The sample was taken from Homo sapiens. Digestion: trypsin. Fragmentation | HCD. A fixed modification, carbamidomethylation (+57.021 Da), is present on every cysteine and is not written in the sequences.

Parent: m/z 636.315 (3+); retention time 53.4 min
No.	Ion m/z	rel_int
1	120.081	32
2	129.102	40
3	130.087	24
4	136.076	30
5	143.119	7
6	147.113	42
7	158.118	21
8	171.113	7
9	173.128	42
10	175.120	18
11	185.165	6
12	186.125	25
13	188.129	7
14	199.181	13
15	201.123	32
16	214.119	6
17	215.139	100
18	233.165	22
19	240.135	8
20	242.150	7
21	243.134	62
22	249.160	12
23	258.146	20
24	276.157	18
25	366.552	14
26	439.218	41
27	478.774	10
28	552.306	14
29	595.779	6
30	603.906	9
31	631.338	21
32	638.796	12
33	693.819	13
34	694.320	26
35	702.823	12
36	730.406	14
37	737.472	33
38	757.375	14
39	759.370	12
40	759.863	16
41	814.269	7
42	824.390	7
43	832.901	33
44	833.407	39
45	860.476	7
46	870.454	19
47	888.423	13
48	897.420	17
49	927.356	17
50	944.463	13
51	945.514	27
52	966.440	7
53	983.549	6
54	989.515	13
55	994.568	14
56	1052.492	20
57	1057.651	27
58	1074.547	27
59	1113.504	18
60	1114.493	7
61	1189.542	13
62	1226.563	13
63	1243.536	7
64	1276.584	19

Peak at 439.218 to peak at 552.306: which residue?
The gap is 113.088, which matches leucine or isoleucine (L/I), residue mass 113.084.

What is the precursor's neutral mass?
Multiplying (m/z − 1.00728) by 3 gives a neutral mass of 1905.923 Da.

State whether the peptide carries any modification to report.
Yes; deamidation on Q14.

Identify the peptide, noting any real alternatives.
IEFLQSHENQEIYQ[Deamidated]K (99%)

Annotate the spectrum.
147.11 [y1], 276.16 [y2], 439.22 [y3], 552.31 [y4], 1052.49 [y8], 1189.54 [y9], 1276.58 [y10], 638.80 [y10 2+], 702.82 [y11 2+], 759.37 [y12 2+], 832.90 [y13 2+], 897.42 [y14 2+], 243.13 [b2], 631.34 [b5], 129.10 [y1-H2O], 130.09 [y1-NH3], 258.15 [y2-H2O], 693.82 [y11-H2O 2+], 824.39 [y13-NH3 2+], 888.42 [y14-H2O 2+], 215.14 [a2], 242.15 [int(LQ)], 120.08 [immonium F], 136.08 [immonium Y], 833.41 [y13 2+ isotope]

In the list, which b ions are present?
b2 and b5.

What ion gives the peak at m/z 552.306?
The identity of the m/z 552.306 peak is y4: the last 4 residues (IYQK), charge 1+.

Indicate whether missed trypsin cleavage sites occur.
Count: 0.